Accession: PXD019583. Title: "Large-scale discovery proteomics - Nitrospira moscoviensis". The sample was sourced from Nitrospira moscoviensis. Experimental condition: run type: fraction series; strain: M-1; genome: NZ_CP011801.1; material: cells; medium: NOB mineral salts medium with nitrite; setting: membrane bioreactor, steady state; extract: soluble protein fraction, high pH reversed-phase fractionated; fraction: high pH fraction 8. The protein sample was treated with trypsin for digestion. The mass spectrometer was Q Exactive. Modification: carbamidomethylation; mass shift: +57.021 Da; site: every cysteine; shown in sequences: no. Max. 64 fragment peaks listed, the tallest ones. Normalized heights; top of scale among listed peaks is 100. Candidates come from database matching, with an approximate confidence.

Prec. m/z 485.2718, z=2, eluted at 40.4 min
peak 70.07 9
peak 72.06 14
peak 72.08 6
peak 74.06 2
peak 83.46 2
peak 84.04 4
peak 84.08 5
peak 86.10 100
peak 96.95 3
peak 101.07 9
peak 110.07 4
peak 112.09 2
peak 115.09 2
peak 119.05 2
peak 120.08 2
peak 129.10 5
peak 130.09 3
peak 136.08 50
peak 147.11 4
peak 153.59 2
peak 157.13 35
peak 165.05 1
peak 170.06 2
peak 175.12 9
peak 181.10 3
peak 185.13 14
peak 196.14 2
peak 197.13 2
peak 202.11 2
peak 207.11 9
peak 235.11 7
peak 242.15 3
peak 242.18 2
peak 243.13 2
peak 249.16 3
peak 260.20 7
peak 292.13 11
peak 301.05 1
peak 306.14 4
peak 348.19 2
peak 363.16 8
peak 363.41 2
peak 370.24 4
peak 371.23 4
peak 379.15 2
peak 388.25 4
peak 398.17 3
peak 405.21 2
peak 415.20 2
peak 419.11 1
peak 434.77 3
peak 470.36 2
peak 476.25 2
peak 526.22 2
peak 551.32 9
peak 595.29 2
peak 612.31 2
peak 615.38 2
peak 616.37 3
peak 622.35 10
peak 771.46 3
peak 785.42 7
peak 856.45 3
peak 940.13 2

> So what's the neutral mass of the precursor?
By the relation M = (m/z − 1.00728) × 2, M is 968.529 Da.

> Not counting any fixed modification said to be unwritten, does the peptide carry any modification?
No, there is none to report.

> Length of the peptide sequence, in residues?
8 residues in total.

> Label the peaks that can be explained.
147.11 (y1); 260.20 (y2); 388.25 (y3); 551.32 (y4); 622.35 (y5); 785.42 (y6); 856.45 (y7); 185.13 (b2); 348.19 (b3); 129.10 (y1-H2O); 130.09 (y1-NH3); 242.18 (y2-H2O); 370.24 (y3-H2O); 371.23 (y3-NH3); 157.13 (a2); 207.11 (AY-CO internal); 235.11 (AY internal); 242.15 (QL internal); 292.13 (YQ internal); 306.14 (AYA internal); 363.16 (AYQ internal); 398.17 (YAY internal); 405.21 (YQL internal); 476.25 (AYQL internal); 84.04 (imm(Q-NH3)); 84.08 (imm(K-NH3)); 86.10 (imm(L/I)); 101.07 (imm(Q)); 136.08 (imm(Y))

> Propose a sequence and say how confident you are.
LAYAYQLK
Est. probability: 0.99

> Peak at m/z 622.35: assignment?
The peak at m/z 622.35 comes from y5, that is, the last 5 residues (AYQLK), charge 1+.

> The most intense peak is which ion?
m/z 86.10 represents imm(L/I), namely the immonium ion of leucine or isoleucine.